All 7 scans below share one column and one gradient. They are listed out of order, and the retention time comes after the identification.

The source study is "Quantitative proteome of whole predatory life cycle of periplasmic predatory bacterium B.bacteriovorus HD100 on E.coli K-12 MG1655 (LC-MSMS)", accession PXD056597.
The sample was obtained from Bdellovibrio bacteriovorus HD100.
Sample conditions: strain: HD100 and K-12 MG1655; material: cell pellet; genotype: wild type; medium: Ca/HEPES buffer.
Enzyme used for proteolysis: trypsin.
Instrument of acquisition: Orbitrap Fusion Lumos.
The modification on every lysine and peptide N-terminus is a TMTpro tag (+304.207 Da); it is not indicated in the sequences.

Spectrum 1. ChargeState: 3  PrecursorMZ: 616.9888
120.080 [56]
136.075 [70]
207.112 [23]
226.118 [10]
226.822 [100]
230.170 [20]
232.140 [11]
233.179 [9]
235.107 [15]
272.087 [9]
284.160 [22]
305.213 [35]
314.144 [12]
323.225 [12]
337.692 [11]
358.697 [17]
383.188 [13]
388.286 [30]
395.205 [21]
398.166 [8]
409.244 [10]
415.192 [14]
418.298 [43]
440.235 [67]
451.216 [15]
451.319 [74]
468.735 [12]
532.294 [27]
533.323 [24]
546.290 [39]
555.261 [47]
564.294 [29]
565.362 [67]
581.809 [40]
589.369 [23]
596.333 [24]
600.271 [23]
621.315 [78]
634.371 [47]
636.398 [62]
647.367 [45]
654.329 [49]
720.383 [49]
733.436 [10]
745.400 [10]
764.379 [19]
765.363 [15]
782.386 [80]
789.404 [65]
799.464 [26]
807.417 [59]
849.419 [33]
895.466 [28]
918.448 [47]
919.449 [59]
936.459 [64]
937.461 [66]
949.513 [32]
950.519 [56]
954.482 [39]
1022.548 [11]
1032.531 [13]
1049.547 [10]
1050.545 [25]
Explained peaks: 232.140 y(2) | 440.235 y(4) | 555.261 y(5) | 654.329 y(6) | 782.386 y(7) | 895.466 y(8) | 564.294 b(3) | 621.315 b(4) | 720.383 b(5) | 807.417 b(6) | 954.482 b(7) | 764.379 y(7)-H2O | 765.363 y(7)-NH3 | 383.188 y(7)-NH3++ | 789.404 b(6)-H2O | 1049.547 b(8)-H2O | 120.080 Imm-F | 305.213 intact tag
Interpretation: GSDGVSFIQVDAHGR (confidence 0.99)
RT: 57.1 min

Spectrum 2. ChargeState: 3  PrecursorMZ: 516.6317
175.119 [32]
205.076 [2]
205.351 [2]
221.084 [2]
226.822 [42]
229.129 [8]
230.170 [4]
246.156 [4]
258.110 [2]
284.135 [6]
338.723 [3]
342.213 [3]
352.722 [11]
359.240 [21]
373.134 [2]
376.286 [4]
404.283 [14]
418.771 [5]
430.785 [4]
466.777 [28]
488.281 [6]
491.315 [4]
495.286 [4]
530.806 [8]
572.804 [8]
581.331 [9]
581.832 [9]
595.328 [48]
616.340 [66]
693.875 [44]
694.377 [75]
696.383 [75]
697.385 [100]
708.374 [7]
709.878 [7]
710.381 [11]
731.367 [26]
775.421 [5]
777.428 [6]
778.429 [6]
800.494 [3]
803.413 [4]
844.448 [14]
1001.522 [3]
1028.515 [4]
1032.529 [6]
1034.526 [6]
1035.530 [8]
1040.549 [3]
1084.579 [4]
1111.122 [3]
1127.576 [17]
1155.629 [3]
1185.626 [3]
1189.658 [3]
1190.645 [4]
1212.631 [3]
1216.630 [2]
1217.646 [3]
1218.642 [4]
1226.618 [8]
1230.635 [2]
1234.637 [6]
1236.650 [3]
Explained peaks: 175.119 y(1) | 246.156 y(2) | 359.240 y(3) | 488.281 y(4) | 616.340 y(6) | 731.367 y(7) | 844.448 y(8) | 572.804 y(11)++ | 404.283 b(1) | 491.315 b(2) | 352.722 b(4)++ | 466.777 b(6)++ | 495.286 b(7)++ | 530.806 b(8)++ | 1189.658 b(9) | 595.328 b(9)++ | 229.129 y(2)-NH3 | 342.213 y(3)-NH3 | 1040.549 y(10)-NH3 | 1127.576 y(11)-NH3 | 800.494 b(5)-NH3 | 376.286 a(1) | 258.110 int. GAE | 373.134 int. DGAE
Interpretation: VSGRLDGAEIAR (confidence 0.99)
RT: 46.6 min

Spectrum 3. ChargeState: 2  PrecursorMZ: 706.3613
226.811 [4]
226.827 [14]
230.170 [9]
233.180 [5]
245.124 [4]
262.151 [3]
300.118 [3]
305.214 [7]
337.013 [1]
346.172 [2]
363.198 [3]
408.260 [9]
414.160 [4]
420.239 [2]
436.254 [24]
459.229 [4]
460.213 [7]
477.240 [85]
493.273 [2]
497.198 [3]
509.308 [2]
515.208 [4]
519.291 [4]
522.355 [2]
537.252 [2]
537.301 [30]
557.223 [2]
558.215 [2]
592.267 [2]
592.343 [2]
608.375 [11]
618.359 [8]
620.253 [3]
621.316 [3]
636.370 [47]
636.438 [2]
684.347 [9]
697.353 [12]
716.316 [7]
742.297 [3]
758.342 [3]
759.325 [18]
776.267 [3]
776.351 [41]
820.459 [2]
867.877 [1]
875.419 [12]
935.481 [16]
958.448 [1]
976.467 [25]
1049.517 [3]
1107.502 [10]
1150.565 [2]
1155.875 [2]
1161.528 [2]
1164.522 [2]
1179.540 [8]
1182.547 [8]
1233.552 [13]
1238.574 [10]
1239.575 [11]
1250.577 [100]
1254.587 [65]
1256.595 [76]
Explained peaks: 262.151 y(2) | 363.198 y(3) | 477.240 y(4) | 592.267 y(5) | 776.351 y(7) | 875.419 y(8) | 976.467 y(9) | 436.254 b(1) | 537.301 b(2) | 636.370 b(3) | 820.459 b(5) | 935.481 b(6) | 1049.517 b(7) | 1150.565 b(8) | 245.124 y(2)-NH3 | 346.172 y(3)-NH3 | 459.229 y(4)-H2O | 460.213 y(4)-NH3 | 758.342 y(7)-H2O | 759.325 y(7)-NH3 | 958.448 y(9)-H2O | 519.291 b(2)-H2O | 618.359 b(3)-H2O | 408.260 a(1) | 509.308 a(2) | 608.375 a(3) | 697.353 p-H2O++ | 300.118 int. PSD | 414.160 int. PSDN | 515.208 int. PSDNT | 305.214 intact tag
Interpretation: MTVPSDNTSR (confidence 0.99)
RT: 41.7 min

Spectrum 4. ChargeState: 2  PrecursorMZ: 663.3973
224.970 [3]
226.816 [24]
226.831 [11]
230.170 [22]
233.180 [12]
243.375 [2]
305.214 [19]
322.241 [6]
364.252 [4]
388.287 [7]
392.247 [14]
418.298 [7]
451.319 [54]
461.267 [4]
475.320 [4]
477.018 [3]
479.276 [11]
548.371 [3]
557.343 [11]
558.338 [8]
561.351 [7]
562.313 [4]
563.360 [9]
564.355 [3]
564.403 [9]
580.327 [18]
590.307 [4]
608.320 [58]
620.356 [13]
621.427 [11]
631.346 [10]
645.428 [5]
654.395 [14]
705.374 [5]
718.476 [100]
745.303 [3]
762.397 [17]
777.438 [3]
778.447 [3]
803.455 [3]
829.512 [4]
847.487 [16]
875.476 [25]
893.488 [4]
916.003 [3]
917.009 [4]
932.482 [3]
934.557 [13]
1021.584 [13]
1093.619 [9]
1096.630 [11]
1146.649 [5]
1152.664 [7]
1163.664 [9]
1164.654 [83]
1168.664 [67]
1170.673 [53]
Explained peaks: 451.319 y(1) | 564.403 y(2) | 621.427 y(3) | 718.476 y(4) | 934.557 y(6) | 392.247 b(1) | 479.276 b(2) | 608.320 b(3) | 705.374 b(4) | 762.397 b(5) | 875.476 b(6) | 829.512 y(5)-H2O | 461.267 b(2)-H2O | 590.307 b(3)-H2O | 364.252 a(1) | 580.327 a(3) | 847.487 a(6) | 654.395 p-H2O++ | 305.214 intact tag
Interpretation: SSEPGIK (confidence 0.99)
RT: 43.4 min

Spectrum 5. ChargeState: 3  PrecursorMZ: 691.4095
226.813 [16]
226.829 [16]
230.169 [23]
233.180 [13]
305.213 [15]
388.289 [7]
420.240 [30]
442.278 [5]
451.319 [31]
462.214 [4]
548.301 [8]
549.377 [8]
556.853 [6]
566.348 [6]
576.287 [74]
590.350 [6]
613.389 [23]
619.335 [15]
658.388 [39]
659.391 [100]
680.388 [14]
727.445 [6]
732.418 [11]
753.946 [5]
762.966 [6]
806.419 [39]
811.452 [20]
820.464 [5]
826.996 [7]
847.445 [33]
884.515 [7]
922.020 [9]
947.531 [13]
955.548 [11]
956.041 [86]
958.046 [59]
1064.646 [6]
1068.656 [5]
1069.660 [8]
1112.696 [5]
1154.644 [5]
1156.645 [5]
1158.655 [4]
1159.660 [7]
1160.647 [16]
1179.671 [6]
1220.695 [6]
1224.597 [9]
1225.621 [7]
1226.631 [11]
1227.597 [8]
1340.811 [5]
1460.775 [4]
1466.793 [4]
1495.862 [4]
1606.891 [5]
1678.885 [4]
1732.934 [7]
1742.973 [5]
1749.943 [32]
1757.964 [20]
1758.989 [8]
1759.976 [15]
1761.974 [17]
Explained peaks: 451.319 y(1) | 566.348 y(2) | 680.388 y(3) | 1112.696 y(4) | 556.853 y(4)++ | 613.389 y(5)++ | 1340.811 y(6) | 727.445 y(7)++ | 762.966 y(8)++ | 826.996 y(9)++ | 420.240 b(1) | 548.301 b(2) | 619.335 b(3) | 732.418 b(4) | 847.445 b(5) | 753.946 b(8)++ | 811.452 b(9)++ | 305.213 intact tag
Interpretation: DQAIDLKNDK (confidence 0.99)
RT: 54.6 min

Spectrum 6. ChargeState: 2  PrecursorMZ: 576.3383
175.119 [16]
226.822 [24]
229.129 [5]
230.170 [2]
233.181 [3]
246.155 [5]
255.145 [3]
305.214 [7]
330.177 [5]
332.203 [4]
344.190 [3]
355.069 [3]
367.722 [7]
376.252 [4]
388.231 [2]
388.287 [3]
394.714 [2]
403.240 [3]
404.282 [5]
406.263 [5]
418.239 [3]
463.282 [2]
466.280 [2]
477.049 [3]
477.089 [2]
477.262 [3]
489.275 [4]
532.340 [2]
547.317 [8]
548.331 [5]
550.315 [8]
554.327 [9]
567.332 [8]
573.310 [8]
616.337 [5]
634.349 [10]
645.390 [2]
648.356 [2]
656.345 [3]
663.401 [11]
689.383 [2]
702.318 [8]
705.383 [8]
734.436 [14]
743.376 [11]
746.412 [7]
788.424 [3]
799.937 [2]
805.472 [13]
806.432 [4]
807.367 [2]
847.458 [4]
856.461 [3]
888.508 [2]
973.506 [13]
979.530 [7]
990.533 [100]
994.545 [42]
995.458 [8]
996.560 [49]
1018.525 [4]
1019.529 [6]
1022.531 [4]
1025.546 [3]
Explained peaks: 175.119 y(1) | 246.155 y(2) | 418.239 y(4) | 489.275 y(5) | 746.412 y(8) | 406.263 b(1) | 463.282 b(2) | 550.315 b(3) | 663.401 b(4) | 734.436 b(5) | 805.472 b(6) | 229.129 y(2)-NH3 | 330.177 y(3)-NH3 | 645.390 b(4)-H2O | 888.508 b(7)-H2O | 567.332 p-H2O++ | 305.214 intact tag
Interpretation: TGSLAATAR (confidence 0.99)
Probably mixed in: AGGGSATLSM[+15.9949]GQAAAR (3+), giving 388.231 y(4) | 547.317 b(4) | 573.310 y(6) | 634.349 b(5) | 705.383 b(6) | 806.432 b(7)
RT: 37.2 min

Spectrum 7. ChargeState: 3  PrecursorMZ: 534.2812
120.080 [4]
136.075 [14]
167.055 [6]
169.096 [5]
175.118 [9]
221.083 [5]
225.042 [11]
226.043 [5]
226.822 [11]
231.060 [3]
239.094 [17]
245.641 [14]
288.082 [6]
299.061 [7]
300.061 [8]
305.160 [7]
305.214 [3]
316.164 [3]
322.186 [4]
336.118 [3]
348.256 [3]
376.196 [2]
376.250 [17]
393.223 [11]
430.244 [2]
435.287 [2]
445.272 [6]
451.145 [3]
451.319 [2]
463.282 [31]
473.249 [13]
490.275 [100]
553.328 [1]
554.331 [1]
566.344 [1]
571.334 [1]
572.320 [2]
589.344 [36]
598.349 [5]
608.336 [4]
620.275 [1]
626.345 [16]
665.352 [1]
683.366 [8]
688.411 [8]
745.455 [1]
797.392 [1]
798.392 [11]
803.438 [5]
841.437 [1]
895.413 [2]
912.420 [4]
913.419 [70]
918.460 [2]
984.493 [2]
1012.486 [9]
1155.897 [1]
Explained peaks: 175.118 y(1) | 322.186 y(2) | 393.223 y(3) | 490.275 y(4) | 245.641 y(4)++ | 589.344 y(5) | 688.411 y(6) | 803.438 y(7) | 918.460 y(8) | 376.250 b(1) | 463.282 b(2) | 626.345 b(3) | 683.366 b(4) | 798.392 b(5) | 913.419 b(6) | 1012.486 b(7) | 305.160 y(2)-NH3 | 376.196 y(3)-NH3 | 473.249 y(4)-NH3 | 572.320 y(5)-NH3 | 445.272 b(2)-H2O | 608.336 b(3)-H2O | 665.352 b(4)-H2O | 895.413 b(6)-H2O | 348.256 a(1) | 435.287 a(2) | 598.349 a(3) | 984.493 a(7) | 169.096 int. PA | 231.060 int. DD | 288.082 int. GDD | 316.164 int. PAF | 336.118 int. YGD | 451.145 int. YGDD | 120.080 Imm-F | 136.075 Imm-Y | 305.214 intact tag
Interpretation: ASYGDDVVPAFR (confidence 0.99)
RT: 65.2 min